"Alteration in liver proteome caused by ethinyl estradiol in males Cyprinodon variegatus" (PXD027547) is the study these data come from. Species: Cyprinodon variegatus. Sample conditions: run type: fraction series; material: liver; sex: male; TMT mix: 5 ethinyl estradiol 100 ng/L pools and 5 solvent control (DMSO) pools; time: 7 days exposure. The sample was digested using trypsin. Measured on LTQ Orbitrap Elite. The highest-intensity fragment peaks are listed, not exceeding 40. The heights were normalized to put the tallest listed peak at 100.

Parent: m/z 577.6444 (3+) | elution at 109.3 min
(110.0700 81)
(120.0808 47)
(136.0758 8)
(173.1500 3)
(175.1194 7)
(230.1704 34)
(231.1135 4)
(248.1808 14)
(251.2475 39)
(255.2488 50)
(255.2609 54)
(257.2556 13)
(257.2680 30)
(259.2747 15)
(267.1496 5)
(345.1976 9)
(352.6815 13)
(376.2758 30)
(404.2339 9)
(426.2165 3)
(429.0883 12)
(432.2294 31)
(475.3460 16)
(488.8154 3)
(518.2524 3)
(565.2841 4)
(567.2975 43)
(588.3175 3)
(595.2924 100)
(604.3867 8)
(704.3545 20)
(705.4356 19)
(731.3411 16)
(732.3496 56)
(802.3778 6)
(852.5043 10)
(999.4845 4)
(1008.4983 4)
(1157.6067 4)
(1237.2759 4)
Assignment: [TMT6plex]-DSYHFFTEVK[TMT6plex] 99%
PTMs: a TMT 6/10/11-plex tag on the N-terminus and a TMT 6/10/11-plex tag on K10
Chemical formula: C76[13C]8H121N15[15N]2O22
Precursor error: +1.9 ppm
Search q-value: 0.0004
Explained peaks:
m/z 595.2924: b_3
m/z 110.0700: imm. H
m/z 732.3496: b_4
m/z 120.0808: imm. F
m/z 567.2975: a_3
m/z 230.1704: tag ion
m/z 432.2294: b_2
m/z 376.2758: y_1
m/z 704.3545: a_4
m/z 705.4356: y_4
m/z 475.3460: y_2
m/z 852.5043: y_5
m/z 404.2339: a_2
m/z 345.1976: b_1
m/z 604.3867: y_3
m/z 136.0758: imm. Y